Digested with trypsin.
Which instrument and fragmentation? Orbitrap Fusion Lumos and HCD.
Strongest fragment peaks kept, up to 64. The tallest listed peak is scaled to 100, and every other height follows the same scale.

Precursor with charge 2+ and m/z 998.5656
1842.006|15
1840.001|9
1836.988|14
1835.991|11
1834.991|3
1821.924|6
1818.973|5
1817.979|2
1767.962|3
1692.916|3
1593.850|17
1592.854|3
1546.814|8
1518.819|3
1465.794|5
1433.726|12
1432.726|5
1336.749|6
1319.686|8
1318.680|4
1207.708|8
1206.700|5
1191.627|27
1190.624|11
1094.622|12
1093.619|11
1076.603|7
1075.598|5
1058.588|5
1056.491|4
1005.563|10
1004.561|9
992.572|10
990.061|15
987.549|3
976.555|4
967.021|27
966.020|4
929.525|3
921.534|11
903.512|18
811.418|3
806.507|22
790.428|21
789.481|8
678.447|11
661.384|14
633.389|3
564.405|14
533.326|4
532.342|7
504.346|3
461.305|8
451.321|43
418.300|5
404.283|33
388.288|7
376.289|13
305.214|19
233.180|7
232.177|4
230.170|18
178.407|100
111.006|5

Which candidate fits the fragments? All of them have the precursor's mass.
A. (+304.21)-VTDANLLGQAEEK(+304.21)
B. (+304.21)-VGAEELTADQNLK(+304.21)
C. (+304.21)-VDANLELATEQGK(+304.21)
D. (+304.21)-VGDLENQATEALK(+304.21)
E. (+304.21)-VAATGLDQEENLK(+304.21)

B. Number of matched b and y ions: 3 for A, 20 for B, 3 for C, 6 for D and 7 for E.

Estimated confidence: very high, 99%
Peak identities:
m/z 305.214: whole tag
m/z 376.289: a1
m/z 404.283: b1
m/z 451.321: y1
m/z 461.305: b2
m/z 504.346: a3
m/z 532.342: b3
m/z 564.405: y2
m/z 633.389: a4
m/z 661.384: b4
m/z 678.447: y3
m/z 789.481: y4-NH3
m/z 790.428: b5
m/z 806.507: y4
m/z 903.512: b6
m/z 921.534: y5
m/z 990.061: prec-NH3++
m/z 992.572: y6
m/z 1004.561: b7
m/z 1005.563: b7 M+1
m/z 1075.598: b8
m/z 1076.603: b8 M+1
m/z 1093.619: y7
m/z 1094.622: y7 M+1
m/z 1190.624: b9
m/z 1206.700: y8
m/z 1318.680: b10
m/z 1432.726: b11
m/z 1592.854: y12